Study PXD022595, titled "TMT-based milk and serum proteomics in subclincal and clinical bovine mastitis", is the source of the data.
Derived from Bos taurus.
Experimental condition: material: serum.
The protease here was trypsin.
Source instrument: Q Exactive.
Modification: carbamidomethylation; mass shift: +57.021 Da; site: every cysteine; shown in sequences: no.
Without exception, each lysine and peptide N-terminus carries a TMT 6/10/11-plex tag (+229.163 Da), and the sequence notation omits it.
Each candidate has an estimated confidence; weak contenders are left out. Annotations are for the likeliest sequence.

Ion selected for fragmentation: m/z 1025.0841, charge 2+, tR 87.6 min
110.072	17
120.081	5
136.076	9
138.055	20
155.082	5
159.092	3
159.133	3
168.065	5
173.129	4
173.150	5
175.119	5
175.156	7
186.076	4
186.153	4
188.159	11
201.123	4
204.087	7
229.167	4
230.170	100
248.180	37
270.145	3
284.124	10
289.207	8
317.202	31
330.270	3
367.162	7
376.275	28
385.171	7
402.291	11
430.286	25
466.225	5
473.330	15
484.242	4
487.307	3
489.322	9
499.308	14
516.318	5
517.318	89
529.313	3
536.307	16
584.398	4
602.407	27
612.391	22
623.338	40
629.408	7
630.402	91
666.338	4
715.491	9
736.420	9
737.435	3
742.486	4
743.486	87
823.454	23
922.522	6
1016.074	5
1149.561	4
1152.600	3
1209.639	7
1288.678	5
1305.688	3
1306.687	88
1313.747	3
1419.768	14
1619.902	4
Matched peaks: y1 +K 376.275, y2 +C 536.307, y3 +S 623.338, y4 +I 736.420, y11 1419.768, b1 +S 317.202, b2 +L 430.286, b3 +S 517.318, b4 +I 630.402, b11 1313.747, b3-H2O 499.308, b4-H2O 612.391, a1 289.207, a2 402.291, a3 489.322, a4 602.407, prec-H2O++ 1016.074, internal PG 155.082, internal LS-CO 173.129, internal LS 201.123, internal PGE 284.124, internal PGET 385.171, internal PGETV 484.242, tag ion 230.170
Suggested sequence: SLSIVPGETVTISCK
Certainty: 70%
Could also be: another sequence or form (prob. 30%)